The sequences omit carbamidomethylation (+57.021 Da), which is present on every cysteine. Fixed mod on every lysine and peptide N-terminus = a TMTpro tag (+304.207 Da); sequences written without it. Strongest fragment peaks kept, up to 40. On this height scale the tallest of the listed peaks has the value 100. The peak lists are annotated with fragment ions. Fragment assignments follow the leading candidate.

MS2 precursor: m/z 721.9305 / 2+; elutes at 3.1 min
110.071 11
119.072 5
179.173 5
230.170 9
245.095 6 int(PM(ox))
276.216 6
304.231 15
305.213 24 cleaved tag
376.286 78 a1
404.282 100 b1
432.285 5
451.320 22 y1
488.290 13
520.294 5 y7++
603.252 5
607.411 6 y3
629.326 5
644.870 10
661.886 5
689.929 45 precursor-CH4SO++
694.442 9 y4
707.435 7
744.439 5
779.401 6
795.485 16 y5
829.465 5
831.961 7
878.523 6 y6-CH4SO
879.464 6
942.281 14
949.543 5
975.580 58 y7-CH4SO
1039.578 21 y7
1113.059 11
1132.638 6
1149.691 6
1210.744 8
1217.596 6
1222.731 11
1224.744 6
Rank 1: VPM(ox)TSGVK
How sure: near certain, 98%
Other contenders: none
Chemical formula: C51[13C]14H113N11[15N]4O18S; Monoisotopic mass: 1441.8460 Da; Precursor mass error: +0.3 ppm; Source protein: Sarcoplasmic/endoplasmic reticulum calcium ATPase 2 (ATP2A2, P16615); Residues: 534-541; Organism: Homo sapiens; Neutral mass: 1441.846 Da

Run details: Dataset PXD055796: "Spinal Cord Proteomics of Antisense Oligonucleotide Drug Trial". The biological source of the sample is Homo sapiens. Recorded for this sample: run type: fraction series; material: spinal cord tissue; extract: high-pH reversed-phase peptide fraction; fraction: 06. Enzymatic digestion was performed using trypsin. Precursors were fragmented using HCD; instrument: Orbitrap Astral.